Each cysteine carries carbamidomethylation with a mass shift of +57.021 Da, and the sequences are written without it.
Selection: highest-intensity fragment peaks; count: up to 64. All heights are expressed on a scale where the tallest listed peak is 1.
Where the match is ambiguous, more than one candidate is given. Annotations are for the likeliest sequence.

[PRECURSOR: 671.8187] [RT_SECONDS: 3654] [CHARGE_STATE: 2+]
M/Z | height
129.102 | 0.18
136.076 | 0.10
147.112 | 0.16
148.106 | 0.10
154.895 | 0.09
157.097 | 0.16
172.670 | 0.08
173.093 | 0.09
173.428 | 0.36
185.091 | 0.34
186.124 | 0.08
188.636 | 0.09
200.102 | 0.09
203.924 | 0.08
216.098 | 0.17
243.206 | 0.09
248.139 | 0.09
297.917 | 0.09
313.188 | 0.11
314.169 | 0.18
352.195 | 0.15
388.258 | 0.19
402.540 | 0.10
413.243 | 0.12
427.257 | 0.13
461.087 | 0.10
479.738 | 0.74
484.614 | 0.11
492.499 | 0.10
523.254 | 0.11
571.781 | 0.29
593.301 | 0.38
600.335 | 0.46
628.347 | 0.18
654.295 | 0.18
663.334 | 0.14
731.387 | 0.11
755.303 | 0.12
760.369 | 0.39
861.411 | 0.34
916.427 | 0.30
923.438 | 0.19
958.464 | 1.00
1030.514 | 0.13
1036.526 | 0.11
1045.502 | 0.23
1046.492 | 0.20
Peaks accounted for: 958.464 = y9; 479.738 = y9^2; 600.335 = y6; 760.369 = y7; 861.411 = y8; 185.091 = internal PS; 571.781 = y11^2; 1045.502 = y10; 388.258 = y4; 129.102 = y1-H2O; 157.097 = internal PS-CO; 147.112 = y1; 523.254 = y10^2; 173.093 = a2
Candidate: EAPSPTCPDLGAK (99%)
Error: -0.5 ppm; Matched intensity: 50%; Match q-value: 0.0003; Source protein: E3 SUMO-protein ligase CBX4 (CBX4, O00257); Position in protein: 179-191; Neutral mass: 1341.623 Da; Stretches of unproven order: E1-A2, P8-D9, L10-A12

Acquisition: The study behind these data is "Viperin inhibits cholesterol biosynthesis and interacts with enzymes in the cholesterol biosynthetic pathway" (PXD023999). organism=Homo sapiens. The digest was prepared with trypsin. MS2 spectra: HCD, acquired on Orbitrap Fusion.